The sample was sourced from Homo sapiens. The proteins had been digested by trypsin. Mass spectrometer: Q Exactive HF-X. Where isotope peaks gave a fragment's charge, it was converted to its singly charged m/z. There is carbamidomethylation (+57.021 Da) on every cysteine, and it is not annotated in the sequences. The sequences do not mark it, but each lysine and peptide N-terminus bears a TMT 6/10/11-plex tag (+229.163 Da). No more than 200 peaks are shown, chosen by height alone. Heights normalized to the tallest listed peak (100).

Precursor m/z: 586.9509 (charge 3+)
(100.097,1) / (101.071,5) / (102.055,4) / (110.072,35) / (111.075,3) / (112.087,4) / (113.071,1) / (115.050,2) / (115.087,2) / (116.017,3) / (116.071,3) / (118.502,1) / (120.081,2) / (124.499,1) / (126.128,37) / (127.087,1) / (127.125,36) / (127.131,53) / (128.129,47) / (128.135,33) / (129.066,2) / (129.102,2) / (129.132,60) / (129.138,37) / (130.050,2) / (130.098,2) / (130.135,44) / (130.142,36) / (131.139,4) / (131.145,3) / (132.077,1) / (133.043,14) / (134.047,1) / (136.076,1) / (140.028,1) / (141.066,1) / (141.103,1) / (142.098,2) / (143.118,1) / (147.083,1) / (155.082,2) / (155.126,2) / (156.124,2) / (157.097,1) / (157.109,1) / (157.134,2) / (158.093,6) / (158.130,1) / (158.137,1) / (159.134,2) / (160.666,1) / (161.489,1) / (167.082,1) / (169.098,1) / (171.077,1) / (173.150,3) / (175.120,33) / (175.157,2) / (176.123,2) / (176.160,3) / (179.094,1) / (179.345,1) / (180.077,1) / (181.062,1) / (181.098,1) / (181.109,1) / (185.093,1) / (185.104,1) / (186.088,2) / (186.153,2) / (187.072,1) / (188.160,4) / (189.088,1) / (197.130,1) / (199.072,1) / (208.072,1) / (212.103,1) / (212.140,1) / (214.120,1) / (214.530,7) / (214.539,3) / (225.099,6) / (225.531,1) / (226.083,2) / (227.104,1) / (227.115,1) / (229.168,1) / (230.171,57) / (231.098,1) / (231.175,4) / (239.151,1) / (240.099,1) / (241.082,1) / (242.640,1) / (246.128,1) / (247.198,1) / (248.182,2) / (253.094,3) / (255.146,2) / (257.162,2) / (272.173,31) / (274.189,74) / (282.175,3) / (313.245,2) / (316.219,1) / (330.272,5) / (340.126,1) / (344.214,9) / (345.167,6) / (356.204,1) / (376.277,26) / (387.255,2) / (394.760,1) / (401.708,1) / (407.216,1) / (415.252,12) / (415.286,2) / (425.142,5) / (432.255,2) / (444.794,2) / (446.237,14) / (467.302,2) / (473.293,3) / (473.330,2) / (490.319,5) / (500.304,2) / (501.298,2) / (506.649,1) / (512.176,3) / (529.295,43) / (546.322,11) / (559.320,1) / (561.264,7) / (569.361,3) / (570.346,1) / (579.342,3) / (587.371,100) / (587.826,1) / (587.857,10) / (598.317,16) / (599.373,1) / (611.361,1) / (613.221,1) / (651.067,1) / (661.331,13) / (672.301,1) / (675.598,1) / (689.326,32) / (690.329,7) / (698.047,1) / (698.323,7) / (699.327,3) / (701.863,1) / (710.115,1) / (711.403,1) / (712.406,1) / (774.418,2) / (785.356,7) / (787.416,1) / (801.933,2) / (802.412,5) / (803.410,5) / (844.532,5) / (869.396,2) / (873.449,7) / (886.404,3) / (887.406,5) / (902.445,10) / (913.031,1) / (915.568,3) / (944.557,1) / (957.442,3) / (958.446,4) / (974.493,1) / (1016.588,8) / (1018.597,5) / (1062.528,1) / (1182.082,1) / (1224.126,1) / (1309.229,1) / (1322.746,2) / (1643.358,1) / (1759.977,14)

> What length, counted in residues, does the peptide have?
The peptide is 14 residues long.

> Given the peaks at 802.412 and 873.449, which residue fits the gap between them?
The difference is 71.037, which corresponds to alanine (A), residue mass 71.037.

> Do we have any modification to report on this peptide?
No, none.

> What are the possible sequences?
NANCLATSHDGDVR, almost certain

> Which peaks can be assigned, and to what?
110.072 imm. H, 111.075 imm. H 13C, 112.087 imm. R-NH3, 126.128 reporter, 127.125 reporter, 127.131 reporter, 128.129 reporter, 128.135 reporter, 129.132 reporter, 129.138 reporter, 130.135 reporter, 130.142 reporter, 131.139 reporter, 131.145 reporter, 133.043 imm. C(cam), 134.047 imm. C(cam) 13C, 157.109 y1-H2O, 158.093 y1-NH3, 171.077 internal TS-H2O, 175.120 y1, 176.123 y1 13C, 186.088 internal AN, 189.088 internal TS, 225.099 internal SH, 230.171 intact tag, 231.175 intact tag 13C, 253.094 internal HD, 257.162 y2-NH3, 274.189 y2, 316.219 a1, 340.126 internal SHD, 344.214 b1, 387.255 a2, 415.252 b2, 425.142 internal HDGD, 446.237 y4, 501.298 a3, 529.295 b3, 561.264 y5, 661.331 a4, 672.301 b4-NH3, 689.326 b4, 690.329 b4 13C, 698.323 y6, 699.327 y6 13C, 774.418 a5, 785.356 y7, 802.412 b5, 803.410 b5 13C, 873.449 b6, 886.404 y8, 957.442 y9, 974.493 b7

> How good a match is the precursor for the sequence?
Compared with the calculated m/z (586.9512), the error amounts to -0.5 ppm.